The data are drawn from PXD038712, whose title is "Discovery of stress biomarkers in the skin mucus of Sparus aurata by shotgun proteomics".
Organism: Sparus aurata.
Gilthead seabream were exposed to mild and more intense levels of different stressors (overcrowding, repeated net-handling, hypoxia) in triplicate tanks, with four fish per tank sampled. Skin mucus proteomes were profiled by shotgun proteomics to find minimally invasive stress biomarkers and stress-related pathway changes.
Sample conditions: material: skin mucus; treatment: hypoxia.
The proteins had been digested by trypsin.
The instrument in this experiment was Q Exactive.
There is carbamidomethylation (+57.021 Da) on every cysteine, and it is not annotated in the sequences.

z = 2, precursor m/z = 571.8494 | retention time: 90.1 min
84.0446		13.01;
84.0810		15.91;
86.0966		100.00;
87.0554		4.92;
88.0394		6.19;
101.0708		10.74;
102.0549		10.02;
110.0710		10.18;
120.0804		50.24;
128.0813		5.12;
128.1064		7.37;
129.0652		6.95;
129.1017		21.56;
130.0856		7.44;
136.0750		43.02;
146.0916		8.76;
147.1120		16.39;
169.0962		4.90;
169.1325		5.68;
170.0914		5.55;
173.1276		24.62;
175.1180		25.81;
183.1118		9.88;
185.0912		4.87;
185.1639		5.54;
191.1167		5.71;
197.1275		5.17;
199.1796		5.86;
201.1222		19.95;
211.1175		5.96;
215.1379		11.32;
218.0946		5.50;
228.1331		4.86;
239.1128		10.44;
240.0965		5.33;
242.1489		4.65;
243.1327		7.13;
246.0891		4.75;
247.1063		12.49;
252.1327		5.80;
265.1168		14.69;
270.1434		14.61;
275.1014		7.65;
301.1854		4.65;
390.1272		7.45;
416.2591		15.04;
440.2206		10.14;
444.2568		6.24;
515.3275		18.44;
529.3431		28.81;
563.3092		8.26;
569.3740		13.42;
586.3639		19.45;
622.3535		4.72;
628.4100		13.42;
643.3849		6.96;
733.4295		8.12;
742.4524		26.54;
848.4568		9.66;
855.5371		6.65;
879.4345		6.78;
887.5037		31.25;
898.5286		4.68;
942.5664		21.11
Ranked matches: {"VTSLNVGAIIR": "99%"}
Modified residues: none
Elemental formula: C50H91N15O15
Error: +2.0 ppm
Backbone bonds with an ion: 6 of 10
Protein's organism: Sparus aurata
Observed mass: 1141.684 Da
Identified fragments:
imm(L/I)	86.0966
imm(N)	87.0554
a2	173.1276
y1	175.1180
b2-18	183.1118
b2	201.1222
internal VGA	228.1331
internal GAI	242.1489
b3-18	270.1434
y5	529.3431
y6	628.4100
y7	742.4524
y8	855.5371
y9	942.5664
Apparently also in the isolation window: EYDFAVAVAR (2+, m/z 570.79): y4 416.2591, y5 515.3275, y6 586.3639, y7 733.4295, y8 848.4568